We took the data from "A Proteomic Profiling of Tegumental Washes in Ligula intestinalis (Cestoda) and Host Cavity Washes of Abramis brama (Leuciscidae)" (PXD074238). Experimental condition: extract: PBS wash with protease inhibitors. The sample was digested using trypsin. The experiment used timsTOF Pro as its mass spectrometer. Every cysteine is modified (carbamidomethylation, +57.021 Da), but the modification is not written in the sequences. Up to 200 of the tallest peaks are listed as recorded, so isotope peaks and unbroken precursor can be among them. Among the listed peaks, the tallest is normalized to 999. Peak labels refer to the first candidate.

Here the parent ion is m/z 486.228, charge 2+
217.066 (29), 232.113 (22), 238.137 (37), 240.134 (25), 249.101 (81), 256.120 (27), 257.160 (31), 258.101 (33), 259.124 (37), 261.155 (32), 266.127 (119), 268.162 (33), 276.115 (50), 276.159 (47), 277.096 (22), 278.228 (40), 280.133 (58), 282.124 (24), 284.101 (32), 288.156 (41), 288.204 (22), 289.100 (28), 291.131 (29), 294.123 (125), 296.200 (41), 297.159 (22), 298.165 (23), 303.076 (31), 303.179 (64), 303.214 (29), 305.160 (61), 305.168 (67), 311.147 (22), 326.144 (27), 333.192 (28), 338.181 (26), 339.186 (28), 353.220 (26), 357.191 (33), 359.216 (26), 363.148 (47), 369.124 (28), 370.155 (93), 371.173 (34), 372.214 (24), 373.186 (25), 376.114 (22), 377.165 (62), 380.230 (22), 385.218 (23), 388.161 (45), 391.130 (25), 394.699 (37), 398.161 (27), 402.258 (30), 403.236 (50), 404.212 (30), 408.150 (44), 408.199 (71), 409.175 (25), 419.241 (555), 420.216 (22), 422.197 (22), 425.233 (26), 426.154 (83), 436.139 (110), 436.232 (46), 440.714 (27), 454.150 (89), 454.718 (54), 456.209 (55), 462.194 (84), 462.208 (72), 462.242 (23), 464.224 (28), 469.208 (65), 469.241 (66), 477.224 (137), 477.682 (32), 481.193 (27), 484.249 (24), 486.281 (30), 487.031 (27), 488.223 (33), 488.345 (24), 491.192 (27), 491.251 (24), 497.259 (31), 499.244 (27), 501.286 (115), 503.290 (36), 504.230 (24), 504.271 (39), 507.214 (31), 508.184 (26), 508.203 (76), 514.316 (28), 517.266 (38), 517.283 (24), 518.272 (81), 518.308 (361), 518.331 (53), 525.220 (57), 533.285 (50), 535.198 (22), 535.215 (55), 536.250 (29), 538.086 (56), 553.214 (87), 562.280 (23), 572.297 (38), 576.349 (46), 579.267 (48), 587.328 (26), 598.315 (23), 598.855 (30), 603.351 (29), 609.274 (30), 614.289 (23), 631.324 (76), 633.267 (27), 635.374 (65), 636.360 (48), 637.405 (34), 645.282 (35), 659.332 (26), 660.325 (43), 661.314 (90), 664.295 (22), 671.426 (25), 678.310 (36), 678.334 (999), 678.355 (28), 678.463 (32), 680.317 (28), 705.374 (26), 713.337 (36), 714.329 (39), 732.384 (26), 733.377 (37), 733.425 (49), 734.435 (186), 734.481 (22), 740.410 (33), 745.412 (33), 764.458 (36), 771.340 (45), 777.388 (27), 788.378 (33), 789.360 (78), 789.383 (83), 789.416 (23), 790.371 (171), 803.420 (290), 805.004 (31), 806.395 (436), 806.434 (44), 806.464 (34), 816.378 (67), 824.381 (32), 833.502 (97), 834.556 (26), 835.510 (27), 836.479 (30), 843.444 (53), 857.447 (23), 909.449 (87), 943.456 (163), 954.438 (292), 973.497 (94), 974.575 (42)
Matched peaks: y3 at 419.24, y4 at 518.31, y5 at 678.33, y6 at 806.40, b2 at 294.12, b3 at 454.15, b4 at 553.21, y2-NH3 at 305.16, y4-NH3 at 501.29, y5-NH3 at 661.31, y6-NH3 at 789.36, b2-NH3 at 277.10, b3-H2O at 436.14, b4-H2O at 535.22, a2 at 266.13, a3 at 426.15, a4 at 525.22, precursor-H2O++ at 477.22, int CVPF at 504.23
Putative IDs:
1) [+27.9949]-HQCVPFR - strong, 85%
Modified residues: formylation on the N-terminus; Theoretical neutral mass: 970.4443 Da; Bonds covered: 4 of 6; Measured neutral mass: 970.441 Da; Order taken from the database: P5-R7